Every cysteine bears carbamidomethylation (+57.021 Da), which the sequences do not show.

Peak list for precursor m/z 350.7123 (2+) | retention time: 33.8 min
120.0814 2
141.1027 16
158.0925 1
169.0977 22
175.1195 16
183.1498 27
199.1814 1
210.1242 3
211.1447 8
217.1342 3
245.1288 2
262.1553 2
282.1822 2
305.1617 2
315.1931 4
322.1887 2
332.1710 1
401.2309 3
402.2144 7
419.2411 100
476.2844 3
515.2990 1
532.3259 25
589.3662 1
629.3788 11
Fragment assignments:
175.1195 y1 +R
322.1887 y2 +F
419.2411 y3 +P
532.3259 y4 +I
629.3788 y5 +P
315.1931 y5++
169.0977 b2 +AP
282.1822 b3 +I
158.0925 y1-NH3
305.1617 y2-NH3
401.2309 y3-H2O
402.2144 y3-NH3
515.2990 y4-NH3
141.1027 a2
183.1498 internal-PI-CO
211.1447 internal-PI
217.1342 internal-PF-CO
245.1288 internal-PF
120.0814 imm(F)
Ranked matches:
1. APIPFR	confident
Modified residues: none
Monoisotopic mass: 699.4068 Da
Intensity explained: 96%
Bonds covered: 5 of 5
Measured neutral mass: 699.410 Da

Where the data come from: The sample originates from Homo sapiens. Proteins were cut into peptides with trypsin. Fragmentation | HCD.